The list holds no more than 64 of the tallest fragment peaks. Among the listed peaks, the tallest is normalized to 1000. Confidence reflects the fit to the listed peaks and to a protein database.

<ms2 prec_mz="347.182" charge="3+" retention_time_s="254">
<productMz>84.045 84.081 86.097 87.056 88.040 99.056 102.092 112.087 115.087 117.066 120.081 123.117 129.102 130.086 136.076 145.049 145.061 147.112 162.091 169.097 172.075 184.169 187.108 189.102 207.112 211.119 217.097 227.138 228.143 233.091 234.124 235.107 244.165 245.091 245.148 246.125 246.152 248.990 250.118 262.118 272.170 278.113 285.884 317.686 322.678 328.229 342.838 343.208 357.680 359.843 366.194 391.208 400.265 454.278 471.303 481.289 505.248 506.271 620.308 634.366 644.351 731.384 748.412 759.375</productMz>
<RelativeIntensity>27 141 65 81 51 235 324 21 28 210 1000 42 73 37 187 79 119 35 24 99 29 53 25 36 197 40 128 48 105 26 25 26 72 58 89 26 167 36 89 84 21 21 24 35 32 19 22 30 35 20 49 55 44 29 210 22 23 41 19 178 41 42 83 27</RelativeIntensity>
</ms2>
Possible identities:
* GSFNYARPK: 99%
Modifications: none | Molecular formula: C47H70N14O13 | Explained intensity: 64% | Bonds covered: 7 of 8 | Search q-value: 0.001 | From protein: Palladin (PALLD, Q8WX93) | Protein positions: 727-735 | Measured neutral mass: 1038.524 Da
Fragment annotation: 120.081 [Imm-F], 471.303 [y4], 117.066 [a2], 207.112 [internal-SF-28], 136.076 [Imm-Y], 634.366 [y5], 84.081 [Imm-K-17], 217.097 [internal-SF-18], 145.061 [b2], 228.143 [internal-AR], 250.118 [internal-NY-28], 262.118 [internal-FN], 748.412 [y6], 87.056 [Imm-N], 129.102 [y1-18], 244.165 [y2], 391.208 [internal-YAR], 366.194 [y6-17^2], 227.138 [y2-17], 400.265 [y3], 731.384 [y6-17], 130.086 [y1-17], 317.686 [y5^2], 147.112 [y1], 454.278 [y4-17], 235.107 [internal-SF], 234.124 [internal-FN-28], 505.248 [internal-NYAR], 112.087 [Imm-R-17], 278.113 [internal-NY]

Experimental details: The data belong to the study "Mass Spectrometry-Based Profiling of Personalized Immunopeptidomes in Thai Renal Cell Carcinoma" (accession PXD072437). The sample analysed here came from Homo sapiens. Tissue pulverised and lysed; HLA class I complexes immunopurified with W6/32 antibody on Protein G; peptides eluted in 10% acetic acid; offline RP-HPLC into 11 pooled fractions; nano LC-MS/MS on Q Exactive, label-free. The sample: material: kidney tumour tissue; clinical group: renal cell carcinoma; extract: HLA class I immunopeptides (W6/32 immunoprecipitation); fraction: 11. Undigested sample; no protease applied. Source instrument: Q Exactive HF.